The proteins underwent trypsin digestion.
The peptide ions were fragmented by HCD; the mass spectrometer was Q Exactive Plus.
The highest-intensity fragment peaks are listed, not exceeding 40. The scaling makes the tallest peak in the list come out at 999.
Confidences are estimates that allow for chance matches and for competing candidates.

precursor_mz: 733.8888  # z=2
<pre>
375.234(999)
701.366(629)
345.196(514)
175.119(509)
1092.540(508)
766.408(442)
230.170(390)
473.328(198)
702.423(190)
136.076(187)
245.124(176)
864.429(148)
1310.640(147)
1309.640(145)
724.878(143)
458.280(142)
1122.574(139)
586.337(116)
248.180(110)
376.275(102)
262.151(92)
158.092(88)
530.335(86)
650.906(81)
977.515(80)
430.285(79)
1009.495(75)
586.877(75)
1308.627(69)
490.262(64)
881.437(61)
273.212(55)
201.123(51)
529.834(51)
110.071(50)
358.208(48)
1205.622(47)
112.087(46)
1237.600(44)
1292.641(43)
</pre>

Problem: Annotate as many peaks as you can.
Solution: 175.119 = y1 +R | 262.151 = y2 +S | 375.234 = y3 +I | 490.262 = y4 +D | 766.408 = y6 +YL | 881.437 = y7 +D | 1009.495 = y8 +Q | 1122.574 = y9 +I | 345.196 = b1 +[+229.1629]-D | 458.280 = b2 +I | 586.337 = b3 +Q | 701.366 = b4 +D | 864.429 = b5 +Y | 977.515 = b6 +L | 1092.540 = b7 +D | 1205.622 = b8 +I | 158.092 = y1-NH3 | 245.124 = y2-NH3 | 358.208 = y3-NH3 | 430.285 = a2 | 724.878 = precursor-H2O²⁺ | 201.123 = internal IS | 112.087 = imm(R-NH3) | 136.076 = imm(Y) | 230.170 = whole tag

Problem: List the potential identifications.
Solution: {"[+229.1629]-DIQDYLDISR": 0.99}

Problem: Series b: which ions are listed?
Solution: b1, b2, b3, b4, b5, b6, b7 and b8.

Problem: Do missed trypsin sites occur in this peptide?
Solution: None.

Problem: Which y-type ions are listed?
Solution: y1, y2, y3, y4, y6, y7, y8 and y9.